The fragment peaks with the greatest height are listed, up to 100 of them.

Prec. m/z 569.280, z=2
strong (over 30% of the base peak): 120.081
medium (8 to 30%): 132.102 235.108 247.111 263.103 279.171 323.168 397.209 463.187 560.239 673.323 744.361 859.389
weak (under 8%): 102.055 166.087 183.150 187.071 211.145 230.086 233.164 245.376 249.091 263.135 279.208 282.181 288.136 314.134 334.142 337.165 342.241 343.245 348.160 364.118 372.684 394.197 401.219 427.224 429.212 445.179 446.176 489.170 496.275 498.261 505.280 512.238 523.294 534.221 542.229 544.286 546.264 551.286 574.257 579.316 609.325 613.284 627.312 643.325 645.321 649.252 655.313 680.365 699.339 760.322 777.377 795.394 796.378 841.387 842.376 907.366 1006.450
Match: VM(ox)TDPIADFL
Est. probability: 0.99
Next best: none
Modified residues: oxidation on M2; Theoretical neutral mass: 1136.5424 Da; Intensity explained: 79%; Bond coverage: 8 of 9; Observed mass: 1136.545 Da; Specificity: one end was not made by the enzyme
Peaks accounted for: Imm-F = 120.08; y1 = 132.10; int PI-CO = 183.15; int AD = 187.07; int PI = 211.15; int DF-CO = 235.11; b2 = 247.11; int M(ox)T = 249.09; int DF = 263.10; y2 = 279.17; int PIA = 282.18; int TDP = 314.13; int ADF = 334.14; b3 = 348.16; int M(ox)TD = 364.12; y3 = 394.20; int DPIA = 397.21; b4-H2O = 445.18; b4 = 463.19; b5-H2O = 542.23; b5 = 560.24; b6-CH4SO = 609.33; b6-H2O = 655.31; b6 = 673.32; b7-CH4SO = 680.37; b7 = 744.36; b8-CH4SO = 795.39; b8 = 859.39; b9 = 1006.45

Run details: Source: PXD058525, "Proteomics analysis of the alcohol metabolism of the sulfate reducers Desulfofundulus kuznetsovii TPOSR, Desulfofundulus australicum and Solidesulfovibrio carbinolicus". The sample: organism: Desulfofundulus kuznetsovii; strain: TPOSR; material: cells; genotype: wild type; treatment: electron donor: lactate (control); dose: 20 mM; time: mid-exponential phase; setting: 55 °C. Proteins were subjected to digestion with trypsin. The instrument was Orbitrap Exploris 480, and the fragmentation method was HCD.